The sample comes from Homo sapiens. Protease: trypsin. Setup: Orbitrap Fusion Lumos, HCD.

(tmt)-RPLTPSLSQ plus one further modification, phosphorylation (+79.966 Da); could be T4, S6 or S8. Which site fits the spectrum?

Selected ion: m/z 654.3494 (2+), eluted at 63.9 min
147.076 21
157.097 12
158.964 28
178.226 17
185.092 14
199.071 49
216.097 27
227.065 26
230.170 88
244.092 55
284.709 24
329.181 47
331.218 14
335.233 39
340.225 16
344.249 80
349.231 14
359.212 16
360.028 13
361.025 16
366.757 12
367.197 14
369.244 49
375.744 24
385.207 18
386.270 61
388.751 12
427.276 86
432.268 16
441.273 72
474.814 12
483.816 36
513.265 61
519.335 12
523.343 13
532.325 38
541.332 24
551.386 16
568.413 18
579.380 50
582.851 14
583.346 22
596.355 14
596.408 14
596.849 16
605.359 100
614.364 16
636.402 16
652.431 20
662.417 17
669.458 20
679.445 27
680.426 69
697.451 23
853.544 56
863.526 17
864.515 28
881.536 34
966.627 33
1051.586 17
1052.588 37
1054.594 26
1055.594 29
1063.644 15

b(6)++ at 441.273 and b(6) at 881.536 will fit S8 but will not fit S6. Agreement with b(6)++ at 441.273, b(4) at 697.451 and b(6) at 881.536 is found for S8 but not for T4. S8 carries the modification: (tmt)-RPLTPSLS(ph)Q.

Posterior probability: 0.99
Identified fragments: 147.076 -> y(1); 157.097 -> internal-PS-CO; 185.092 -> internal-PS; 216.097 -> y(2)-H3PO4; 230.170 -> cleaved tag; 329.181 -> y(3)-H3PO4; 340.225 -> b(4)-H2O++; 349.231 -> b(4)++; 386.270 -> b(1); 388.751 -> b(5)-H2O++; 432.268 -> b(6)-H2O++; 441.273 -> b(6)++; 513.265 -> y(5)-H3PO4; 532.325 -> b(8)-H3PO4++; 568.413 -> a(3); 579.380 -> b(3)-NH3; 596.408 -> b(3); 605.359 -> precursor-H3PO4++; 669.458 -> a(4); 679.445 -> b(4)-H2O; 680.426 -> b(4)-NH3; 697.451 -> b(4); 853.544 -> a(6); 863.526 -> b(6)-H2O; 864.515 -> b(6)-NH3; 881.536 -> b(6); 1063.644 -> b(8)-H3PO4